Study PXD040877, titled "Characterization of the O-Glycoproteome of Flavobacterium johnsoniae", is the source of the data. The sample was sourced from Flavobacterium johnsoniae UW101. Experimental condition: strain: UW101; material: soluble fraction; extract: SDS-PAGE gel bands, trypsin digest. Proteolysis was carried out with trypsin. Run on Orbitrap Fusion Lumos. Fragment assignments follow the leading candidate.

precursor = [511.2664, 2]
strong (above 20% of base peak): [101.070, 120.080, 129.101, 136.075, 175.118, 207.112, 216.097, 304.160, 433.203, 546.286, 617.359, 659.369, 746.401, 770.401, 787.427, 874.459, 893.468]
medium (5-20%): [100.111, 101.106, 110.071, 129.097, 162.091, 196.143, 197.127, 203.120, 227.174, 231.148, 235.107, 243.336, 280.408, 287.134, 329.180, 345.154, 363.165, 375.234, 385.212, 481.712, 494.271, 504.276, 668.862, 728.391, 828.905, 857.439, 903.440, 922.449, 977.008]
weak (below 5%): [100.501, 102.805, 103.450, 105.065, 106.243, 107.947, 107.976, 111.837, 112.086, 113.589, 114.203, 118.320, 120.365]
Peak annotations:
* 175.118 = y1
* 304.160 = y2
* 433.203 = y3
* 546.286 = y4
* 659.369 = y5
* 787.427 = y6
* 874.459 = y7
* 235.107 = b2
* 363.165 = b3
* 287.134 = y2-17
* 770.401 = y6-17
* 385.212 = y6-18^2+
* 857.439 = y7-17
* 345.154 = b3-18
* 207.112 = a2
* 216.097 = int(SQ)
* 227.174 = int(LI)
* 329.180 = int(SQL)
* 101.070 = Imm-Q
* 112.086 = Imm-R-17
* 120.080 = Imm-F
Peptide call: FSQLIEER
Estimated confidence: very strong, 99%
Modified residues: none
Elemental formula: C45H72N12O15
Intensity explained: 57%
Bonds covered: 7 of 7
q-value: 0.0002
Protein match: histidine kinase (Fjoh_2019, A5FIC2)